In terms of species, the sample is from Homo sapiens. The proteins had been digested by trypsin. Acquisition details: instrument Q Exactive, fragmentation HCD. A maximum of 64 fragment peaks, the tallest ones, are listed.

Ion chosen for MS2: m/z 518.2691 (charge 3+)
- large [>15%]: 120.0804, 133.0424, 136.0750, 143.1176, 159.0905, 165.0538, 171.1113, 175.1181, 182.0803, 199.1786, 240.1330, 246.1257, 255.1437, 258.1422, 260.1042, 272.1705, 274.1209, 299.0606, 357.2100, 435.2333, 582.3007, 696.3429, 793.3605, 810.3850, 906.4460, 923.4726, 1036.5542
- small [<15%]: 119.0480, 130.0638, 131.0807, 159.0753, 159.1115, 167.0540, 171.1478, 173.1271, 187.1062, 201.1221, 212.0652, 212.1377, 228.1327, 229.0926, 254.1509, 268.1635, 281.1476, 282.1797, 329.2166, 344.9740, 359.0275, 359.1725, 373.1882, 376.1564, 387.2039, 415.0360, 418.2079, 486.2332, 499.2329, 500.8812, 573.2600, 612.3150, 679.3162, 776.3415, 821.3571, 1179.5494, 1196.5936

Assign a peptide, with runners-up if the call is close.
1. ASVVC[Carbamidomethyl]LLNNFYPR (99%)

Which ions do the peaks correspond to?
y6: 810.3850
y2: 272.1705
y3: 435.2333
y5: 696.3429
y4: 582.3007
b3-H2O: 240.1330
y2-NH3: 255.1437
imm. F: 120.0804
y6-NH3: 793.3605
imm. Y: 136.0750
internal C[Carbamidomethyl]L-CO: 246.1257
y1: 175.1181
y7: 923.4726
internal VC[Carbamidomethyl]: 260.1042
b3: 258.1422
imm. C(cam): 133.0424
y7-NH3: 906.4460
y8: 1036.5542
internal C[Carbamidomethyl]L: 274.1209
b4: 357.2100
y5-NH3: 679.3162
internal SV-CO: 159.1115
b2: 159.0753
internal NN: 229.0926
internal VC[Carbamidomethyl]L: 373.1882
internal VVC[Carbamidomethyl]: 359.1725
internal LN: 228.1327
internal SV: 187.1062
internal C[Carbamidomethyl]LL: 387.2039
a4: 329.2166
y3-NH3: 418.2079
a2: 131.0807
b6-H2O: 612.3150
y9-NH3: 1179.5494
b5-H2O: 499.2329

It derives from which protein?
Immunoglobulin kappa constant (IGKC, P01834), residues 23 to 35 (other genes whose proteins hold it: 1).

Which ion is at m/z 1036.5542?
That's y8 at m/z 1036.5542, in other words the last 8 residues (LLNNFYPR), charge 1+.

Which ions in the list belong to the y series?
y1, y2, y3, y4, y5, y6, y7 and y8.